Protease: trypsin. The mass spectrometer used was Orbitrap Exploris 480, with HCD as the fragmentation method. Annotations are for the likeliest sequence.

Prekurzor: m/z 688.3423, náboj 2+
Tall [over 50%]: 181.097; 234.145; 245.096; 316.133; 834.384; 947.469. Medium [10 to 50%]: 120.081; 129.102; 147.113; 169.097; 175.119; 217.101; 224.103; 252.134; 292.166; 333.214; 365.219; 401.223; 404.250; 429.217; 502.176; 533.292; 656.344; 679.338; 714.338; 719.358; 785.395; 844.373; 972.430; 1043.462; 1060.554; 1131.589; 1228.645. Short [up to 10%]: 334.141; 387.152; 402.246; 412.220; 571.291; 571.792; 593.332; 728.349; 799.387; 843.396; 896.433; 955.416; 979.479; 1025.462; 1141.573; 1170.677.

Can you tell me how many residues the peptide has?
A total of 13 residues.

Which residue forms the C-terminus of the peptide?
Lysine (K).

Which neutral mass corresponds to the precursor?
The value is 1374.670 Da, the product of (m/z − 1.00728) and 2.

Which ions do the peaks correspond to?
y(1) +K (147.113); y(2) +S (234.145); y(3) +V (333.214); y(4) +A (404.250); y(5) +E (533.292); y(7) +GE (719.358); y(8) +D (834.384); y(9) +L (947.469); y(10) +I (1060.554); y(11) +A (1131.589); y(12) +P (1228.645); b(2) +M[Oxidation]P (245.096); b(3) +A (316.133); b(4) +I (429.217); b(8) (843.396); b(9) +E (972.430); b(10) +A (1043.462); y(1)-18 (129.102); b(2)-64 (181.097); b(3)-64 (252.134); b(4)-64 (365.219); b(6)-64 (593.332); b(10)-64 (979.479); b(10)-18 (1025.462); a(2) (217.101); a(4) (401.223); parent-64^2 (656.344); parent-18^2 (679.338); internal PA (169.097); internal GEEA (387.152)

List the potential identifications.
1. M[Oxidation]PAILDGEEAVSK (confidence 99%)

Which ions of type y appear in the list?
y1, y2, y3, y4, y5, y7, y8, y9, y10, y11 and y12.

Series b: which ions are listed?
b2, b3, b4, b8, b9 and b10.

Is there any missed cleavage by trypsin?
There are none.